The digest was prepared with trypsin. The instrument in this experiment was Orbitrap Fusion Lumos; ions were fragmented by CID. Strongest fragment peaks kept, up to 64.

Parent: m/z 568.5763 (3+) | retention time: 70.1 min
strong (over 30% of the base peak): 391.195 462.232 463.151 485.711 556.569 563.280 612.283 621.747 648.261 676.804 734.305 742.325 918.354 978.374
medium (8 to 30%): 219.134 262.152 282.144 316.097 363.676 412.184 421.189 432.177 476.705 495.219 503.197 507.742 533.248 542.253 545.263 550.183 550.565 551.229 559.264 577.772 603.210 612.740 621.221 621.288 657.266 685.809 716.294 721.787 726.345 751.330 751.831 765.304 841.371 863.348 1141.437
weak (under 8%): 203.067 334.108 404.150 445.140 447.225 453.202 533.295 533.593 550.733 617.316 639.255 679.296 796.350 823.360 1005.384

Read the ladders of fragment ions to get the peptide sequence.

For the precursor at m/z 568.5763 in charge state 3+, the neutral mass is 1702.707 Da.

The y series is read from the C-terminus and starts from water plus a proton (19.018):
y2 262.152: +243.134 = maybe D + K, or R + S; order not shown
y3 391.195: +129.043 = E
y4 462.232: +71.037 = A
y5 563.280: +101.048 = T
y6 726.345: +163.065 = Y
y7 841.371: +115.026 = D
Delta (MH+ - last y): 862.34 = a gap of unknown composition

b series | from N-terminus | start H+ (1.007):
b2 203.067: +202.060 = maybe A + M, or C + V, or D + S; order not shown
b3 334.108: +131.041 = M
b4 463.151: +129.043 = E
b5 550.183: +87.032 = S
b6 621.221: +71.038 = A
b7 734.305: +113.084 = L/I
b8 863.348: +129.043 = E
b9 978.374: +115.026 = D
b10 1141.437: +163.063 = Y

Putting the steps together: {202.060}MESALEDYTAE{243.134}. This is not a full sequence. L stands for leucine or isoleucine, which have the same mass.

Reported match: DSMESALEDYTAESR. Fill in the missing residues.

202.060 Da is DS, whose residues add up to 202.059.
243.134 Da is SR, whose residues add up to 243.133.
The peptide's calculated mass is 1702.699 Da.

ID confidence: almost certain
Fragment annotation:
- b2, 203.067
- y2, 262.152
- y5^2, 282.144
- b3-H2O, 316.097
- b3, 334.108
- y6^2, 363.676
- y3, 391.195
- y7-H2O^2, 412.184
- y7^2, 421.189
- b4-H2O, 445.140
- y4, 462.232
- b4, 463.151
- y8-H2O^2, 476.705
- y8^2, 485.711
- y9-H2O^2, 533.248
- y9^2, 542.253
- b5, 550.183
- y5, 563.280
- y10^2, 577.772
- b6-H2O, 603.210
- y11-H2O^2, 612.283
- b6, 621.221
- y11^2, 621.288
- y12-H2O^2, 676.804
- y12^2, 685.809
- b7-H2O, 716.294
- y6, 726.345
- b7, 734.305
- y13-H2O^2, 742.325
- y13^2, 751.330
- y13^2 iso1, 751.831
- y7-H2O, 823.360
- y7, 841.371
- b8, 863.348
- b9, 978.374
- b10, 1141.437